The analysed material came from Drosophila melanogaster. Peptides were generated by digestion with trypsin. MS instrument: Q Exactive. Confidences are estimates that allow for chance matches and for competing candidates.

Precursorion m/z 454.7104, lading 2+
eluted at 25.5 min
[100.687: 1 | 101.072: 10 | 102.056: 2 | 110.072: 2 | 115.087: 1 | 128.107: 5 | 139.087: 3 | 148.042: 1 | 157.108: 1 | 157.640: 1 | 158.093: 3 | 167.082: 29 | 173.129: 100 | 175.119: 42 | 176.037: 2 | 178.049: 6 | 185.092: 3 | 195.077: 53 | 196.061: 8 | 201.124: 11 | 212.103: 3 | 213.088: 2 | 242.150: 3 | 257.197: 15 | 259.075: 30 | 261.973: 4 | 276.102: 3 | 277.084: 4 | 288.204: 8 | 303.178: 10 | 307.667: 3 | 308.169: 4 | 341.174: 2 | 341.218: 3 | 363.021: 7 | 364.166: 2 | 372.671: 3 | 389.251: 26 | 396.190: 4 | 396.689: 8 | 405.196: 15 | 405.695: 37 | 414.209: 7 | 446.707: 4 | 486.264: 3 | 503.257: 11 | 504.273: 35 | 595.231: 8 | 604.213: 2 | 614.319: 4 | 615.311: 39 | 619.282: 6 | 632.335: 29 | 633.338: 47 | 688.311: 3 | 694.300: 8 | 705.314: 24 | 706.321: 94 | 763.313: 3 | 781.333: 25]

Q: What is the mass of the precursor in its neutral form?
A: The calculation (m/z − 1.00728) × 2 returns 907.406 Da.

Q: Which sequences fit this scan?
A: EM[+15.9949]QDTIR
Chance of being right: 99%

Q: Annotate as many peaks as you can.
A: 101.072 [imm(Q)], 102.056 [a1], 157.108 [y1-H2O], 158.093 [y1-NH3], 175.119 [y1], 213.088 [b2-CH4SO], 259.075 [b2-H2O], 277.084 [b2], 288.204 [y2], 307.667 [y5-H2O++], 389.251 [y3], 486.264 [y4-H2O], 504.273 [y4], 614.319 [y5-H2O], 615.311 [y5-NH3], 632.335 [y5]

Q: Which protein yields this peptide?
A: Male fertility factor kl3 (kl-3, A8Y5B7), residues 1767 to 1773.

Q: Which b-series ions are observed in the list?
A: b2.

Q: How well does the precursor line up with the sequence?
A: The m/z calculates to 454.7107, so the error is -0.8 ppm.